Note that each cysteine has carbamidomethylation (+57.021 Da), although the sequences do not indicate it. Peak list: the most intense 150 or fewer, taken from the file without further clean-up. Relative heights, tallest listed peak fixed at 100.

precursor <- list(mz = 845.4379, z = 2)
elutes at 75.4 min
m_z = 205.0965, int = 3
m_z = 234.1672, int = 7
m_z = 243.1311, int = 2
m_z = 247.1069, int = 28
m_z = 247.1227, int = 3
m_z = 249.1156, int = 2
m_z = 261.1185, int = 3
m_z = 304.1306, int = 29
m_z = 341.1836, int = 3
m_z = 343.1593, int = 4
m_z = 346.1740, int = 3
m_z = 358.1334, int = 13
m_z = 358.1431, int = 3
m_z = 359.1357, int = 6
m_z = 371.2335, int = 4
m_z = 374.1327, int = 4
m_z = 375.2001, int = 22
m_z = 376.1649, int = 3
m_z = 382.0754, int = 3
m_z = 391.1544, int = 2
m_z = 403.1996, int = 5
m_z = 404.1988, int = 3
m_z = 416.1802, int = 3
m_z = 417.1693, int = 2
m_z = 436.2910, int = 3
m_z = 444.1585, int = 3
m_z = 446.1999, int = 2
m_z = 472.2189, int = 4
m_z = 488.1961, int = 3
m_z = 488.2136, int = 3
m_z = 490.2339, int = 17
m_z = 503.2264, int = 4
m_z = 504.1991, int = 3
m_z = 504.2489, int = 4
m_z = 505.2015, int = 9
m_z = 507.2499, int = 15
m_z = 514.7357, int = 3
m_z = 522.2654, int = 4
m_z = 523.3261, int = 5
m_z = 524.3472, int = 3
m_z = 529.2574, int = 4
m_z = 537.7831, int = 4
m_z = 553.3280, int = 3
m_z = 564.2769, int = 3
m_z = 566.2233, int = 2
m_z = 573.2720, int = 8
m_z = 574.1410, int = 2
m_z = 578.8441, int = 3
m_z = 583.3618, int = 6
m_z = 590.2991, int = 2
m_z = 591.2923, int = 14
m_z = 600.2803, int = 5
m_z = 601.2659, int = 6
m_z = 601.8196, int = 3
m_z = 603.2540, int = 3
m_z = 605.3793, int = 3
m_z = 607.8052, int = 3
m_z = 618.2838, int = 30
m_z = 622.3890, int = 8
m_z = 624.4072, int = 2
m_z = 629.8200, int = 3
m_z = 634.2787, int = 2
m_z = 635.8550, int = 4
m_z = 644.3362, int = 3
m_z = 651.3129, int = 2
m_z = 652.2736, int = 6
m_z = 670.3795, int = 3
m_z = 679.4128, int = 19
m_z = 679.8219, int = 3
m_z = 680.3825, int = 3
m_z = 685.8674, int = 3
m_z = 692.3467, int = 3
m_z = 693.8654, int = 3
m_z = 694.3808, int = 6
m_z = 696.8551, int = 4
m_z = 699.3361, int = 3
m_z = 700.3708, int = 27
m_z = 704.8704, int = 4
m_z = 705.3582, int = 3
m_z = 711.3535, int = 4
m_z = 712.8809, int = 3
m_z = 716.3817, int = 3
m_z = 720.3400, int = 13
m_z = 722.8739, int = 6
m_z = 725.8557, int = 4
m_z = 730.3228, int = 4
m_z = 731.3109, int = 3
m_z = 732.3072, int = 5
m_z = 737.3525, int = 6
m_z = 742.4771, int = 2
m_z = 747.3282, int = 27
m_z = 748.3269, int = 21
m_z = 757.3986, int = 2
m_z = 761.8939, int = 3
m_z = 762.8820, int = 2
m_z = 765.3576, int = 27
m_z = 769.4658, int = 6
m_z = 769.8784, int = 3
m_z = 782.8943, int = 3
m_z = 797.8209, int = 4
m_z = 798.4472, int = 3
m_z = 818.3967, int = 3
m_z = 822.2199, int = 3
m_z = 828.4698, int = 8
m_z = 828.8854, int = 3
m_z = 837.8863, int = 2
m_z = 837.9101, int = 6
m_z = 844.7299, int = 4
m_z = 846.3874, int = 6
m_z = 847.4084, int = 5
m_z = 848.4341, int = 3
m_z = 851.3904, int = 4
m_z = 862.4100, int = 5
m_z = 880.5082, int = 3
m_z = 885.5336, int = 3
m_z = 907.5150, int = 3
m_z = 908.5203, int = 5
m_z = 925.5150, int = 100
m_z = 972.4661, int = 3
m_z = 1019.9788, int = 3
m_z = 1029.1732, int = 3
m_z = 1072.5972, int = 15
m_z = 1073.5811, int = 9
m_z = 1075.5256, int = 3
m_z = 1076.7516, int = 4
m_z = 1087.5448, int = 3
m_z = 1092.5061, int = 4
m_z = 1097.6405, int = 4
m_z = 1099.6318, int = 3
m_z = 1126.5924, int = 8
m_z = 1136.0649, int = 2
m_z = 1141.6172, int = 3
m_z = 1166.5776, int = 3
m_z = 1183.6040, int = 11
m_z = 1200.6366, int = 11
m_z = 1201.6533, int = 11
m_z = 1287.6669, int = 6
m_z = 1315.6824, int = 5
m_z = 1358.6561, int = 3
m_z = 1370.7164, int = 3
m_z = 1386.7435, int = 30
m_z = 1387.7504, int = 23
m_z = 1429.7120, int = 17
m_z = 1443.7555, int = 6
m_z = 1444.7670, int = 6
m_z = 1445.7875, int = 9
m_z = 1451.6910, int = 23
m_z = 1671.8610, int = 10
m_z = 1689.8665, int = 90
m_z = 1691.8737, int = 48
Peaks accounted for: [(247.1069, "y2"), (304.1306, "y3"), (341.1836, "int SVGP"), (343.1593, "int LND"), (358.1334, "int NDQ"), (359.1357, "int NDQ iso1"), (375.2001, "b3"), (403.1996, "y4"), (404.1988, "y4 iso1"), (436.2910, "int PKPL"), (472.2189, "b4-H2O"), (488.2136, "int DQFP"), (490.2339, "b4"), (505.2015, "int NDQF"), (523.3261, "int PKPLS"), (600.2803, "b5-H2O"), (601.2659, "b5-NH3"), (618.2838, "b5"), (622.3890, "int PKPLSV"), (644.3362, "b11 2+"), (693.8654, "b12 2+"), (700.3708, "y7"), (761.8939, "b14-H2O 2+"), (762.8820, "y14-H2O 2+"), (765.3576, "b6"), (828.4698, "y8"), (862.4100, "b7"), (907.5150, "y9-H2O"), (925.5150, "y9"), (1072.5972, "y10"), (1087.5448, "b9"), (1183.6040, "b10-NH3"), (1200.6366, "b10"), (1287.6669, "b11"), (1315.6824, "y12"), (1386.7435, "b12"), (1387.7504, "b12 iso1"), (1429.7120, "y13"), (1443.7555, "b13"), (1444.7670, "b13 iso1"), (1689.8665, "prec")]
Top candidate: FLNDQFPKPLSVGPM (0.99)
Formula: C79H120N18O21S
Calculated mass: 1688.8596 Da
Intensity explained: 52%
Observed mass: 1688.861 Da
Termini: one end was not made by the enzyme

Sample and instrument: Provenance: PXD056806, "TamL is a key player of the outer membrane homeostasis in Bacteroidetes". The specimen is from Flavobacterium johnsoniae. Sample details: medium: CYE medium. Proteins were subjected to digestion with trypsin. Acquisition instrument: timsTOF Pro.